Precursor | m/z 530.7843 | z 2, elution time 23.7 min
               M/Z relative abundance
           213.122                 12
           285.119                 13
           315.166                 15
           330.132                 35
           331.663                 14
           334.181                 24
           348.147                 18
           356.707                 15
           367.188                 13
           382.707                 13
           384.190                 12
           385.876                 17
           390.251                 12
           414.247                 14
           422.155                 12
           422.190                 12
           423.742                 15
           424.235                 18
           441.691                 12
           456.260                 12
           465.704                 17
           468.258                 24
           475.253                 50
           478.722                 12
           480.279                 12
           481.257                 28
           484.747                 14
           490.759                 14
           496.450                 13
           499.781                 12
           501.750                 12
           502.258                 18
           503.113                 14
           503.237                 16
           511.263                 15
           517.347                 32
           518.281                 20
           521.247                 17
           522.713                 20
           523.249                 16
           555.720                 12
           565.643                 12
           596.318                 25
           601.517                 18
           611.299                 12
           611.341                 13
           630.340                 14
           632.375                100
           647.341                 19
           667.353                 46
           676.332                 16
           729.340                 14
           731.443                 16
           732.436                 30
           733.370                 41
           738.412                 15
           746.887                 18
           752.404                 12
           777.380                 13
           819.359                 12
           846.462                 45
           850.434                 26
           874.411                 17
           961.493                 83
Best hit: VDDVDKLTR
Confidence: 0.99
Other possibilities: none in contention
Modifications: none; Elemental formula: C44H77N13O17; Calculated mass: 1059.5560 Da; Mass error: -1.9 ppm; Matched intensity: 27%; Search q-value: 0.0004
Ions assigned:
ion	m/z
y(4)	517.35
y(5)	632.38
y(6)	731.44
y(7)	846.46
y(7)^2	423.74
y(8)	961.49
y(8)^2	481.26
b(3)	330.13

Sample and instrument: Sample origin: Phocaeicola dorei CL02T00C15. Protease: trypsin. MS/MS acquired on timsTOF Pro.